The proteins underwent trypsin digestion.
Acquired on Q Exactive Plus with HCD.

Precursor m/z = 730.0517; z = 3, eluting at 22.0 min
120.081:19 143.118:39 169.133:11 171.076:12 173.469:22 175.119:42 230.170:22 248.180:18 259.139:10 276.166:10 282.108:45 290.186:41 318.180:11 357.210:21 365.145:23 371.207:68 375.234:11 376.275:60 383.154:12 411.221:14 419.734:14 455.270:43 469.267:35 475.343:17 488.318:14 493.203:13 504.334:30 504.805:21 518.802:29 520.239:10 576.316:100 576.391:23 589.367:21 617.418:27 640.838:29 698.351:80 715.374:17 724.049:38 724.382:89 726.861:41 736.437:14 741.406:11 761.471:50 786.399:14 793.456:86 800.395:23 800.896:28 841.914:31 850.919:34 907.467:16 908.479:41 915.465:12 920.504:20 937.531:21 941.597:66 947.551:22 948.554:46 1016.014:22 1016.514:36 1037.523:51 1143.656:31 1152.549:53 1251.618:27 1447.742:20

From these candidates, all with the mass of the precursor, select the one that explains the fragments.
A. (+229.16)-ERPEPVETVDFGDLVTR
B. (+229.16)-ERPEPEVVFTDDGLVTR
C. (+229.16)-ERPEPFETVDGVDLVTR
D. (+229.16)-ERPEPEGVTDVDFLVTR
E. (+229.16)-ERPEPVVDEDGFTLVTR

Answer: E, (+229.16)-ERPEPVVDEDGFTLVTR.

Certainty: 0.99
Assigned peaks:
120.081: immonium F
175.119: y1
230.170: whole tag
259.139: y2-NH3
276.166: y2
371.207: b4 2+
375.234: y3
411.221: b5-NH3 2+
419.734: b5 2+
469.267: b6 2+
488.318: y4
518.802: b7 2+
576.316: b8 2+
589.367: y5
640.838: b9 2+
698.351: b10 2+
715.374: y13-H2O 2+
724.049: parent-H2O 3+
724.382: parent-H2O 3+ iso1
726.861: b11 2+
736.437: y6
741.406: b4
793.456: y7
800.395: b12 2+
800.896: b12 2+ iso1
841.914: b13-H2O 2+
850.919: b13 2+
907.467: b14 2+
908.479: y8
915.465: y16 2+
920.504: b6-NH3
937.531: b6
1037.523: y9
1152.549: y10
1251.618: y11
1447.742: y13